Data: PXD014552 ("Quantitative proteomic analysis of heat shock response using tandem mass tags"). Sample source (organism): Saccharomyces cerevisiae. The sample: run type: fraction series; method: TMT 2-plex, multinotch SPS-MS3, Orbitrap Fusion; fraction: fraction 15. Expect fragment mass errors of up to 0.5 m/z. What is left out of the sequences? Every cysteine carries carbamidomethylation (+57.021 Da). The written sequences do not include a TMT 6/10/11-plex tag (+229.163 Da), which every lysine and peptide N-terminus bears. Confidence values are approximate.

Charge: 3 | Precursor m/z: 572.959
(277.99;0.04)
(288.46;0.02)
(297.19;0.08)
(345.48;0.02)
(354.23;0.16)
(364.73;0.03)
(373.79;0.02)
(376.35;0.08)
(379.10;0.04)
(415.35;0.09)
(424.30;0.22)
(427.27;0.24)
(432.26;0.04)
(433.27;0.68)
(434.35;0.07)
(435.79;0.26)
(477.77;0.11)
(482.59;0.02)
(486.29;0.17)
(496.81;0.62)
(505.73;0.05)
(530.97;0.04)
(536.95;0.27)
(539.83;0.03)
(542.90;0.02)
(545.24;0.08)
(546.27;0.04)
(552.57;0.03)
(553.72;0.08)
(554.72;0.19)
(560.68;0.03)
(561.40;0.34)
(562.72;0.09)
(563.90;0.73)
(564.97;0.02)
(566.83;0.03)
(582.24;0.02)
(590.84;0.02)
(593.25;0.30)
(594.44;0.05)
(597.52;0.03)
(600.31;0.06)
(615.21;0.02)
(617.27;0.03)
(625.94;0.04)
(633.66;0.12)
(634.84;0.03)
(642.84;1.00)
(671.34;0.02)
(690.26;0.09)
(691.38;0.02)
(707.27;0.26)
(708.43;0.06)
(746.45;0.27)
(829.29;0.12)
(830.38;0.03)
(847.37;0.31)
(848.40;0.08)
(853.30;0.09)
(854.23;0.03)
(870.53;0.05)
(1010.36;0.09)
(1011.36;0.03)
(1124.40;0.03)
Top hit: SNDSLTYNCGK
Posterior probability: 0.99
Other possibilities: none close
PTMs: only the fixed ones; Elemental formula: C66[13C]8H119N17[15N]2O25S; Intensity explained: 67%; Bond coverage: 7 of 10; Source protein: mRNA-decapping enzyme subunit 1 (DCP1, Q12517); Location: 120-130; Taxon: Saccharomyces cerevisiae; Neutral mass: 1715.855 Da; Order not fixed by the main ion series: S1-S4
Fragment annotation: 297.19 is y3^2; 354.23 is y4^2; 364.73 is b5-H2O^2; 376.35 is y1; 424.30 is b6^2; 433.27 is y2; 434.35 is y2+i; 435.79 is y5^2; 486.29 is y6^2; 496.81 is b7-H2O^2; 505.73 is b7^2; 542.90 is y7^2; 553.72 is b8-H2O^2; 562.72 is b8^2; 593.25 is y3; 594.44 is y3+i; 633.66 is b9-H2O^2; 642.84 is b9^2; 690.26 is y4-NH3; 691.38 is y4-NH3+i; 707.27 is y4; 708.43 is y4+i; 746.45 is b5; 829.29 is b6-H2O; 847.37 is b6; 848.40 is b6+i; 853.30 is y5-NH3; 854.23 is y5-NH3+i; 1010.36 is b7; 1011.36 is b7+i; 1124.40 is b8